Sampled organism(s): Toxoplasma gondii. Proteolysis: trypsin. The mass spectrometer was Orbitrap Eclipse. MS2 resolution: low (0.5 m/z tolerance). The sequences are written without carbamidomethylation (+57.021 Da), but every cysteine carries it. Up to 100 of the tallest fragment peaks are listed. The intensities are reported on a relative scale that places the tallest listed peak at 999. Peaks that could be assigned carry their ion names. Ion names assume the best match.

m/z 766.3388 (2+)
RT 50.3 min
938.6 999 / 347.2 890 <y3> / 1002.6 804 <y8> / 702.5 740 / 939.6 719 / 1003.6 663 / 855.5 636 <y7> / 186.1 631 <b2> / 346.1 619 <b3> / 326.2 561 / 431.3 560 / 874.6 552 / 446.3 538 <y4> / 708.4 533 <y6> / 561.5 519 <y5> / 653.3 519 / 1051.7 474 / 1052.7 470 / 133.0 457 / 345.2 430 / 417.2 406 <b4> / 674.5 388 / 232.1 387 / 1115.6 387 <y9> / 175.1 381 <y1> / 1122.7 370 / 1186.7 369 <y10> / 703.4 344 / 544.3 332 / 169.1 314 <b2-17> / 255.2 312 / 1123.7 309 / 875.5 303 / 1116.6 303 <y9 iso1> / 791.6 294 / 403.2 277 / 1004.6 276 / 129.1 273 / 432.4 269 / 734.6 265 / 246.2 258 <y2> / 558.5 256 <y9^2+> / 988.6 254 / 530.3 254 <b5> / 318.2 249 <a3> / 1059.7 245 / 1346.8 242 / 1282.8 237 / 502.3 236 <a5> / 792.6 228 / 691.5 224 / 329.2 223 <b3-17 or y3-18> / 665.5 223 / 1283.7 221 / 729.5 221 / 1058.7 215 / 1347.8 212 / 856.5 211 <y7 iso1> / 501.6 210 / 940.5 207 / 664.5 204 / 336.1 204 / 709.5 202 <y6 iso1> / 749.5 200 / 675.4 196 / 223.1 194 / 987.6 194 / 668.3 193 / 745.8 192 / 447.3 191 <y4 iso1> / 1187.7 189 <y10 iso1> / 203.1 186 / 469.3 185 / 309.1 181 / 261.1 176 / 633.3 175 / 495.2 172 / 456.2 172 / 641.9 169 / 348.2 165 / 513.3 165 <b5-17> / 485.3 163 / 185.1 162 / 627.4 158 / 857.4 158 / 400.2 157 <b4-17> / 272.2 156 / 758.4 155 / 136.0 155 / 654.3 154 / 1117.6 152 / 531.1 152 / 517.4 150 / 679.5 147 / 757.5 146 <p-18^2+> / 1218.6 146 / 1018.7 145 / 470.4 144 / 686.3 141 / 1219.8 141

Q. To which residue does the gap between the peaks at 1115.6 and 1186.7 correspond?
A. The separation is 71.1, consistent with alanine (A) at residue mass 71.0.

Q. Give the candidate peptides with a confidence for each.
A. GQCAIM[+15.9949]M[+15.9949]FDVTAR
Confidence in the match: almost certain, 99%

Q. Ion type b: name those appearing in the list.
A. b2, b3, b4 and b5.

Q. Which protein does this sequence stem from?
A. GTP-binding nuclear protein (TGME49_248340, A0A125YV46), residues 97 to 109.